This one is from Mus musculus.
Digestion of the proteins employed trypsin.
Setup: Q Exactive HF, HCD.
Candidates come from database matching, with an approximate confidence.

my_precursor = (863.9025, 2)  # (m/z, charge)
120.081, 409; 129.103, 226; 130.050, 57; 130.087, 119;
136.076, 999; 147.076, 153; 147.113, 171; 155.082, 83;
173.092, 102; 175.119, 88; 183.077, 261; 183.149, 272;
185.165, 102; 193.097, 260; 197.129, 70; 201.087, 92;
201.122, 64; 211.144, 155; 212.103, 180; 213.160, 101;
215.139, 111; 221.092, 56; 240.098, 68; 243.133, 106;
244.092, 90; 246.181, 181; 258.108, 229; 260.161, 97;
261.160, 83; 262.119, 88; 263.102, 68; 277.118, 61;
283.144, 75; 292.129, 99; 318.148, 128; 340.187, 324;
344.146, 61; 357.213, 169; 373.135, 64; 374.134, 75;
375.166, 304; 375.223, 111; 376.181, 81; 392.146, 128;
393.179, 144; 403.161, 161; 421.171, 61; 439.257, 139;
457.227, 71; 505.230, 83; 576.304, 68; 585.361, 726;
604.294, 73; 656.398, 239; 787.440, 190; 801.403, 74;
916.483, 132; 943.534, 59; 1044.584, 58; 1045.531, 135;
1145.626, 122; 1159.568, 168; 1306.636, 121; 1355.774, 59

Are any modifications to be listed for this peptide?
No, nothing to report.

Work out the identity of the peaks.
120.081 is immonium F, 129.103 is y1-H2O, 130.087 is y1-NH3, 136.076 is immonium Y, 147.113 is y1, 173.092 is a2, 183.077 is b2-H2O, 183.149 is internal-PI-CO, 193.097 is internal-GY-CO, 201.087 is b2, 211.144 is internal-PI, 215.139 is internal-IE-CO, 221.092 is internal-GY, 240.098 is b3-H2O, 243.133 is internal-IE, 244.092 is internal-NE, 246.181 is y2, 258.108 is b3, 262.119 is internal-FN, 292.129 is internal-AGY, 340.187 is internal-PIE, 357.213 is y3-H2O, 373.135 is internal-NEE, 375.223 is y3, 393.179 is a4, 403.161 is b4-H2O, 421.171 is b4, 439.257 is internal-PIEV, 585.361 is y5, 656.398 is y6, 787.440 is y7, 916.483 is y8, 1045.531 is y9, 1159.568 is y10, 1306.636 is y11

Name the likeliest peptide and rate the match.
{"EAGYFNEEMAPIEVK": 0.99}

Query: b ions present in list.
b2, b3 and b4.

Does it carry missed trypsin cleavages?
Missed sites: 0.

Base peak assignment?
m/z: 136.076 | Ion: immonium Y | Description: the immonium ion of tyrosine

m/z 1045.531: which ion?
The ion y9 gives the peak at m/z 1045.531; it corresponds to the last 9 residues (EEMAPIEVK), charge 1+.